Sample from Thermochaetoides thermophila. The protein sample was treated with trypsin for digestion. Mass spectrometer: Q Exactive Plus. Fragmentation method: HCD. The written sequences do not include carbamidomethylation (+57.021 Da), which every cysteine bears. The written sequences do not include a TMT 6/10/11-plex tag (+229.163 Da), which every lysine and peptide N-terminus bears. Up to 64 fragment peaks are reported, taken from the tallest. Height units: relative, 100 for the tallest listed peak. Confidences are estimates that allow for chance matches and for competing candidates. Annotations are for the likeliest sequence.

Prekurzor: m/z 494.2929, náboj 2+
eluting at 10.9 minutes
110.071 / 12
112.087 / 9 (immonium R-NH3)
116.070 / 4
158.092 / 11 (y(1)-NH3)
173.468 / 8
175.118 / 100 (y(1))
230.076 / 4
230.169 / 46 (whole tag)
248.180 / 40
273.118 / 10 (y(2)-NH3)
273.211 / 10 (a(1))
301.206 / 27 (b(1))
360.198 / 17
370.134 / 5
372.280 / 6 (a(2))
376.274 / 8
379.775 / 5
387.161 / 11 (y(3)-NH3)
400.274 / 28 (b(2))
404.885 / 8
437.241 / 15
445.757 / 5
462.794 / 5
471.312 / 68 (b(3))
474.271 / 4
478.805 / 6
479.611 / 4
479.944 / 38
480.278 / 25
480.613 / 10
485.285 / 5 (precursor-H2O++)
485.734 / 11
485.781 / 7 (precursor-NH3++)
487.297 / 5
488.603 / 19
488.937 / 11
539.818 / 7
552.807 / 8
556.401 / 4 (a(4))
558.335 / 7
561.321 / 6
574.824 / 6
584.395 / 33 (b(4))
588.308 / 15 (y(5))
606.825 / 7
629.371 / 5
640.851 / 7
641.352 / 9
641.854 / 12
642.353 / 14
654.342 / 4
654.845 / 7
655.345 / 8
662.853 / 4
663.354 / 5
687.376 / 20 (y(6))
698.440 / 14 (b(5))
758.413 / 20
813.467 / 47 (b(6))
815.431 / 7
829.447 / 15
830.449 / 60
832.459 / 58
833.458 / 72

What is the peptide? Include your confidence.
AVAINDR
Posterior probability: 99%

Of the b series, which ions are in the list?
b1, b2, b3, b4, b5 and b6.

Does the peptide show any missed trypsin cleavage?
None.